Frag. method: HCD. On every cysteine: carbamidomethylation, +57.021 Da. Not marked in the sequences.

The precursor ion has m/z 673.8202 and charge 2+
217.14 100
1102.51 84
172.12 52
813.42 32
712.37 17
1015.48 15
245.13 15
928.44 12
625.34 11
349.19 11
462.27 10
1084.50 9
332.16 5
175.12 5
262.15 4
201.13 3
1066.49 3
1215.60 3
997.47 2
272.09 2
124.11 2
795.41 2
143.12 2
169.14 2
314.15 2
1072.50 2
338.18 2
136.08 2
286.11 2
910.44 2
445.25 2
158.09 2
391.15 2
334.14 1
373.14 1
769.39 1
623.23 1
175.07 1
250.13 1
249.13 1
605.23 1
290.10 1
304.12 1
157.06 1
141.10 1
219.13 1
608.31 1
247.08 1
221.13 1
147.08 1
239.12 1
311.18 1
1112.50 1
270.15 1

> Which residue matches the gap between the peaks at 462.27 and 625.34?
The observed gap, 163.07, agrees with the residue mass of tyrosine (Y), 163.06.

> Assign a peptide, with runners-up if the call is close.
MISSDTSYLSSR
Confidence: 99%

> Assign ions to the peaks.
y1	175.12
y2	262.15
y3	349.19
y4	462.27
y5	625.34
y6	712.37
y7	813.42
y8	928.44
y9	1015.48
y10	1102.51
y11	1215.60
b2	245.13
b3	332.16
y1-NH3	158.09
y4-NH3	445.25
y7-H2O	795.41
y8-H2O	910.44
y9-H2O	997.47
y10-H2O	1084.50
b3-H2O	314.15
a2	217.14
internal SS-CO	147.08
internal SS-H2O	157.06
internal SS	175.07
internal IS	201.13
internal SSD-H2O	272.09
internal SDT-H2O	286.11
internal SSD	290.10
internal SDT	304.12
internal SSDT	391.15
immonium Y	136.08

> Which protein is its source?
1-aminocyclopropane-1-carboxylate synthase-like protein 1 (ACCS, Q96QU6), residues 55 to 66.

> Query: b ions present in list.
b2 and b3.

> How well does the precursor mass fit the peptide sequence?
Calculated m/z: 673.8165; error: +5.5 ppm.

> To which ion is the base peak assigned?
m/z 217.14 represents a2, namely the first 2 residues (MI), charge 1+, minus CO.